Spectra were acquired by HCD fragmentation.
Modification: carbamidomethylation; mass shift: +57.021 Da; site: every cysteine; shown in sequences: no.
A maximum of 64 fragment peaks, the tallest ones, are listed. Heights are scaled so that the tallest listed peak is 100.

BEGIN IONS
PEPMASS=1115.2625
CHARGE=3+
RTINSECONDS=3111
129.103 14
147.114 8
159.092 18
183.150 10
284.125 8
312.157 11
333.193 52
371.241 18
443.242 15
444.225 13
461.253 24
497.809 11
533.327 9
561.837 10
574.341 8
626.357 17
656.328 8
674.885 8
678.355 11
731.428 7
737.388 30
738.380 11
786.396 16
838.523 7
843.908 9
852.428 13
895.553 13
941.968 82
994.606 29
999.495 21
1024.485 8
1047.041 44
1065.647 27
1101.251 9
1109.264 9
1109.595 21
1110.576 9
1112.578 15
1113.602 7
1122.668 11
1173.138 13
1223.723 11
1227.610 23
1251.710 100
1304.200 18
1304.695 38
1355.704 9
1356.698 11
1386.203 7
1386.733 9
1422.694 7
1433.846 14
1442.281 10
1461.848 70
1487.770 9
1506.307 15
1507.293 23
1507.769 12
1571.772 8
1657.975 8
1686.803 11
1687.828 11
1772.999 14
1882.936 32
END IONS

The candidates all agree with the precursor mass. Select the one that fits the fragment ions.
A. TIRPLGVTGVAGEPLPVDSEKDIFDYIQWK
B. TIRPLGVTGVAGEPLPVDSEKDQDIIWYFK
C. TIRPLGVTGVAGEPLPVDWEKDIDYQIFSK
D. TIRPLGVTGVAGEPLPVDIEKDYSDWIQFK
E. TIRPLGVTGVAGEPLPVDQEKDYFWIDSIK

A

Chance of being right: 99%
Ion assignments:
  129.103 y1-H2O
  147.114 y1
  159.092 W immonium
  284.125 int. GEP
  312.157 int. PVD
  333.193 y2
  371.241 b3
  443.242 y3-H2O
  444.225 y3-NH3
  461.253 y3
  497.809 b10++
  533.327 b11++
  561.837 b12++
  574.341 y4
  626.357 b13++
  656.328 int. PVDSEK
  674.885 b14++
  678.355 y10++
  731.428 b15++
  786.396 y12++
  838.523 b8
  843.908 y13++
  852.428 y6
  941.968 y15++
  994.606 b10
  999.495 y7
  1047.041 y17++
  1065.647 b11
  1109.264 parent-H2O+++
  1109.595 parent-NH3+++
  1112.578 y8
  1122.668 b12
  1173.138 b23++
  1223.723 a13
  1227.610 y9
  1251.710 b13
  1304.200 b25++
  1304.695 b25++ isotope
  1355.704 y10
  1356.698 y10 isotope
  1433.846 a15
  1442.281 b27++
  1461.848 b15
  1506.307 b28++
  1571.772 y12
  1657.975 b17
  1686.803 y13
  1772.999 b18
  1882.936 y15